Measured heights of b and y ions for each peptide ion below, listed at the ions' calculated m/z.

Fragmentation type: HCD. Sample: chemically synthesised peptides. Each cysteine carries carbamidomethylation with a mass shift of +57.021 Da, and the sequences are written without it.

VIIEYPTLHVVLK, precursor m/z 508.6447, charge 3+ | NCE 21
147.113 1 y1
213.160 39 b2
260.197 1 y2
298.200 1 y5++
326.244 3 b3
354.742 1 y6++
359.265 1 y3
405.266 1 y7++
453.792 11 y8++
455.286 1 b4
458.334 1 y4
533.800 1 b9++
535.324 29 y9++
583.334 1 b10++
595.393 1 y5
599.845 15 y10++
618.350 1 b5
632.869 1 b11++
656.387 100 y11++
708.477 1 y6
712.929 6 y12++
809.524 1 y7
816.450 1 b7
906.577 8 y8
1069.641 3 y9
1165.662 1 b10
1198.683 1 y10

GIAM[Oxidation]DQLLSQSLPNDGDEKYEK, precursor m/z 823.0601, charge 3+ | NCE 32
147.113 8 y1
171.113 24 b2
242.150 22 b3
276.155 3 y2
389.185 5 b4
434.706 4 y7++
439.219 11 y3
504.212 11 b5
549.241 5 y9++
567.314 10 y4
597.767 48 y10++
632.271 6 b6
654.309 6 y11++
696.356 15 y5
745.355 12 b7
761.855 3 y13++
805.371 8 y14++
811.383 4 y6
858.439 10 b8
861.913 4 y15++
868.405 22 y7
918.455 4 y16++
945.471 4 b9
983.432 11 y8
1039.997 5 y18++
1097.475 14 y9
1194.527 100 y10
1307.611 5 y11
1394.643 10 y12
1522.702 2 y13
1609.734 6 y14

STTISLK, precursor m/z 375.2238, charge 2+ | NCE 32
147.113 61 y1
189.087 27 b2
260.197 33 y2
331.708 1 y6++
347.229 100 y3
403.219 1 b4
460.313 37 y4
561.361 83 y5
662.408 13 y6

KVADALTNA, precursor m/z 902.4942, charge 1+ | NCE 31
299.208 29 b3
414.235 57 b4
485.272 47 b5
598.356 100 b6
699.404 51 b7
813.446 38 b8

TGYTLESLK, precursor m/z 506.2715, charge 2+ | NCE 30
147.113 29 y1
159.076 46 b2
260.197 7 y2
322.140 15 b3
347.229 21 y3
423.187 7 b4
427.237 12 y7++
476.271 19 y4
589.356 44 y5
690.403 100 y6
853.467 55 y7
910.488 41 y8

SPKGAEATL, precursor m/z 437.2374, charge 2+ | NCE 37
132.102 100 y1
185.092 21 b2
233.150 46 y2
285.648 6 b6++
313.187 15 b3
321.166 2 b7++
370.208 13 b4
371.690 2 b8++
441.246 24 b5
570.288 54 b6
641.325 53 b7
742.373 8 b8

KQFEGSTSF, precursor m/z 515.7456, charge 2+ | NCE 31
166.086 100 y1
253.118 72 y2
590.293 20 b5
677.325 13 b6
778.373 27 b7
865.405 12 b8